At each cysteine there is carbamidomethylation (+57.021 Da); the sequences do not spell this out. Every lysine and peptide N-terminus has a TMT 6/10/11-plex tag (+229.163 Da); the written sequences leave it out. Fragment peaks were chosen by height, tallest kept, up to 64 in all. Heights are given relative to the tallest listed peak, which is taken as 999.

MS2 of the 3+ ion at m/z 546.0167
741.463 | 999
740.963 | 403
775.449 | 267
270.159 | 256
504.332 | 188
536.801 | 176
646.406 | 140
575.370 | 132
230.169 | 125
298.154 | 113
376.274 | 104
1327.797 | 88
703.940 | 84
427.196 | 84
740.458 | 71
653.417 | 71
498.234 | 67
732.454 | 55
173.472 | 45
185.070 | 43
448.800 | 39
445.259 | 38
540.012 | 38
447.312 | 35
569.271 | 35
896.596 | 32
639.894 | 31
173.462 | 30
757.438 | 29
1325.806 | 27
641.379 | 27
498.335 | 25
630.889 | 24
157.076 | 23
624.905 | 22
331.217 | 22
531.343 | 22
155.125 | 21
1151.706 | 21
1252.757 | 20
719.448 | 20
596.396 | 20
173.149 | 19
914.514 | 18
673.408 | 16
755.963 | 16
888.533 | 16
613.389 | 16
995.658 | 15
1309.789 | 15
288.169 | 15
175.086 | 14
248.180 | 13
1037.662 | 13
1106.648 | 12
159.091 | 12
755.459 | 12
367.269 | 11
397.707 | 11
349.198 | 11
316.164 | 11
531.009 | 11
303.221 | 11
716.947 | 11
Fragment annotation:
m/z 230.169: whole tag
m/z 303.221: a(1)
m/z 331.217: b(1)
m/z 367.269: y(2)^2
m/z 376.274: y(1)
m/z 445.259: b(3)
m/z 448.800: y(3)^2
m/z 498.335: y(4)^2
m/z 540.012: parent-H2O^3
m/z 596.396: y(6)^2
m/z 613.389: a(5)
m/z 624.905: y(7)^2
m/z 630.889: b(8)^2
m/z 641.379: b(5)
m/z 653.417: y(8)^2
m/z 896.596: y(3)
m/z 995.658: y(4)
ID: TGGPVVYKK
ID confidence: 0.90
Modifications: only the fixed ones
Chemical formula: C68[13C]12H133N14[15N]3O18
Calculated mass: 1635.0328 Da
Error: -2.8 ppm
Backbone bonds with an ion: 7 of 8
Source protein: alcohol dehydrogenase (CTHT_0004620, G0RXX4)
Protein positions: 18-26
Order taken from the database: P4-V5

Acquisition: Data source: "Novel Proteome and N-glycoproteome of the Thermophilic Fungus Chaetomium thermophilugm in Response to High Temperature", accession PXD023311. This one is from Thermochaetoides thermophila. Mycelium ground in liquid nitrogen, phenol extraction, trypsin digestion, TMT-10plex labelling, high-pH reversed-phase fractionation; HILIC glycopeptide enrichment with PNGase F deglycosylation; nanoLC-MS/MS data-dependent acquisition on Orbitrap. Sample details: strain: CGMCC 3.17990; material: mycelium; medium: CCM medium; time: 3 days growth; temperature: 30, 50 and 55 °C mixed in one TMT set; fraction: 10. Digestion enzyme: trypsin. Instrument used: Q Exactive Plus. Fragmentation used: HCD.